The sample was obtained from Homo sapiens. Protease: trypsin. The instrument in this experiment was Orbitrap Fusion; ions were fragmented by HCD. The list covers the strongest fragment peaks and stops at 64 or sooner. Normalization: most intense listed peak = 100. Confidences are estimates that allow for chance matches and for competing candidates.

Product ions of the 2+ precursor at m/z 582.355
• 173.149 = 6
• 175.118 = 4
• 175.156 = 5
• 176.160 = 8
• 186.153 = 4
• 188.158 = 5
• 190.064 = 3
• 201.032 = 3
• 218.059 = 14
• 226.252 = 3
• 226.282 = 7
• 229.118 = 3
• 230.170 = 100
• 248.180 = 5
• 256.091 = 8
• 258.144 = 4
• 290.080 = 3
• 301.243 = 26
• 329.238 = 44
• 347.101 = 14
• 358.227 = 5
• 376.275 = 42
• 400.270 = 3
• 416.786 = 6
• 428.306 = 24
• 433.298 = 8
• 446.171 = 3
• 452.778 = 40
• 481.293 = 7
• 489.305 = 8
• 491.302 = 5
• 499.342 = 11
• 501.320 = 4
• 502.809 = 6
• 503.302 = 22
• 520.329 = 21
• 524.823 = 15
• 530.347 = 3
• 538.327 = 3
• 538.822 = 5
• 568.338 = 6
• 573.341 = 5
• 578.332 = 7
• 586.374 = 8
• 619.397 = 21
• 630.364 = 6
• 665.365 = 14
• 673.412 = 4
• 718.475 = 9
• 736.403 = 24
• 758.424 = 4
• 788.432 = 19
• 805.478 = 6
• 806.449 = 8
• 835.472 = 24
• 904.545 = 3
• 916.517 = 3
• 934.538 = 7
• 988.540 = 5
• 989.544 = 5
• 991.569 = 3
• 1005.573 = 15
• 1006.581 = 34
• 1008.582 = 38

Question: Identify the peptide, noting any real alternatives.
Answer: [TMT6plex]-VVASSDK[TMT6plex] (0.99)

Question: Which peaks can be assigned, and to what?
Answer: 230.170: tag ion, 329.238: b1, 376.275: y1, 301.243: a1, 835.472: y6, 736.403: y5, 428.306: b2, 788.432: b6, 665.365: y4, 499.342: b3, 586.374: b4, 578.332: y3, 491.302: y2, 673.412: b5, 258.144: int(VAS)

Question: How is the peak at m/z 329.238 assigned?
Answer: m/z 329.238 is assigned as b1, that is, the first residue (V), charge 1+.

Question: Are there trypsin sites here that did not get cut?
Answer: No site was missed.